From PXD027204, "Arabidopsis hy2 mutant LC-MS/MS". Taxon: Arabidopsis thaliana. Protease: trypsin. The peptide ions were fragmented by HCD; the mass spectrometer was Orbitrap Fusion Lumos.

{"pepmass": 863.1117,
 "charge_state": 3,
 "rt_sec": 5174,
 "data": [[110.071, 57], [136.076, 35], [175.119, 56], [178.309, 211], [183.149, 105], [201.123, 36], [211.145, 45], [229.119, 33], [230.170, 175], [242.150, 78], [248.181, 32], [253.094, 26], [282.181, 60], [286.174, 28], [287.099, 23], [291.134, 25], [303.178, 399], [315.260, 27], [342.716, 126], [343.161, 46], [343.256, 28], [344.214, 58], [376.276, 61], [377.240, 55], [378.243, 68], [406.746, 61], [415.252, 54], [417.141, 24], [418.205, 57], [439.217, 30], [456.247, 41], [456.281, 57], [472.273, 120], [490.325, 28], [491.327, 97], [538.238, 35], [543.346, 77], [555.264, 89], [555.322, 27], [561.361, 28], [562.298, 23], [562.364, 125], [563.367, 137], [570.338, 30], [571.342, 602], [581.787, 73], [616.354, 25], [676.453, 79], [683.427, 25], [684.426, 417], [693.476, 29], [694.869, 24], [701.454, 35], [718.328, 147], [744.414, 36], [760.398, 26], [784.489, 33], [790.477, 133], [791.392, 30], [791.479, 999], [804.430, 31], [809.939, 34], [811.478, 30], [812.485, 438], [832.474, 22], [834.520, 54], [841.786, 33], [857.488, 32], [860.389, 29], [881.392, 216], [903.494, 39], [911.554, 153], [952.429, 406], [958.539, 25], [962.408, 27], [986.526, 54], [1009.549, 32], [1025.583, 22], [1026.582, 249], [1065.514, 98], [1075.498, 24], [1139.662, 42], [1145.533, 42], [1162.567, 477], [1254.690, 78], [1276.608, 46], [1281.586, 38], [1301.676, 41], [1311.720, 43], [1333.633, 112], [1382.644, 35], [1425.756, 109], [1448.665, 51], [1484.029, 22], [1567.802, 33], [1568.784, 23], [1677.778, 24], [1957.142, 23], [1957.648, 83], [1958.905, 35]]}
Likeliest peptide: (+229.16)-NAGVLQVDLDGNPIAYYHDQR
ID confidence: very high, 99%
PTMs: a TMT 6/10/11-plex tag on the N-terminus | Molecular formula: C111[13C]4H176N31[15N]O36 | Bonds covered: 20 of 20 | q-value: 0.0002 | Measured neutral mass: 2586.313 Da
Assigned peaks: 571.342 is b4+, 1162.567 is y9+, 812.485 is b6+, 684.426 is b5+, 952.429 is y7+, 303.178 is y2+, 1026.582 is b8+, 881.392 is y6+, 230.170 is intact tag, 911.554 is b7+, 718.328 is y5+, 472.273 is b3+, 1333.633 is y11+, 1425.756 is b12+, 183.149 is int PI-CO, 1065.514 is y8+, 555.264 is y4+, 1254.690 is b10+, 242.150 is int LQ, 543.346 is a4+, 581.787 is y9++, 282.181 is int PIA, 344.214 is b1+, 418.205 is y3+, 110.071 is immonium H, 175.119 is y1+, 415.252 is b2+, 1448.665 is y12+, 1276.608 is y10+, 343.161 is int QVD, 211.145 is int PI, 1311.720 is b11+, 1139.662 is b9+, 1145.533 is y9-NH3+, 456.247 is int LQVD, 201.123 is int DL-CO, 538.238 is y4-NH3+, 136.076 is immonium Y, 784.489 is a6+, 229.119 is int DL, 1009.549 is b8-NH3+, 253.094 is int HD, 287.099 is int DGN